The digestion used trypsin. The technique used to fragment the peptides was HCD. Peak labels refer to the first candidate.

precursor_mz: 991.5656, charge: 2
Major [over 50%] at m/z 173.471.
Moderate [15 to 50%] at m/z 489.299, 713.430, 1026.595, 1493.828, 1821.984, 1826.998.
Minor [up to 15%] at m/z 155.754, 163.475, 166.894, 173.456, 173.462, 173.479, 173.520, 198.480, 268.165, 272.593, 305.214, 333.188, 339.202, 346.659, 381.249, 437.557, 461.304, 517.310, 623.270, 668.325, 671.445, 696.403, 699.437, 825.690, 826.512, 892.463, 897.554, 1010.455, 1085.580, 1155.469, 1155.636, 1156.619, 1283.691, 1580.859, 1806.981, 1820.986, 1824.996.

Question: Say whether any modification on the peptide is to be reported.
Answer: Yes, specifically an iTRAQ 8-plex tag on the N-terminus.

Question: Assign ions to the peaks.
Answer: y3+ +TGR 333.188, y5+ +AI 517.310, y7+ +PV 713.430, y8+ +I 826.512, y9+ +A 897.554, y10+ +E 1026.595, y11+ +E 1155.636, y12+ +Q 1283.691, y14+ +PI 1493.828, y15+ +S 1580.859, b2+ +(+304.21)-PS 489.299, b4+ +PI 699.437, b7+ +QEE 1085.580, b8+ +A 1156.619, y7-NH3+ 696.403, a2+ 461.304, a4+ 671.445, internal PVA 268.165, internal PIQ 339.202, internal AIPV 381.249, internal PIQEEA 668.325, intact tag 305.214

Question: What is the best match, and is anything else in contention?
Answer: (+304.21)-PSPIQEEAIPVAITGR
Conf.: very strong

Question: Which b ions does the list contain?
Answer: b2, b4, b7 and b8.

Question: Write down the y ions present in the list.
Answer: y3, y5, y7, y8, y9, y10, y11, y12, y14 and y15.

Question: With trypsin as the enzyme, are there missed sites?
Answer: There are none.

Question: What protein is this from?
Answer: ATP-dependent RNA helicase DHH1 (DHH1, P39517), residues 69 to 84.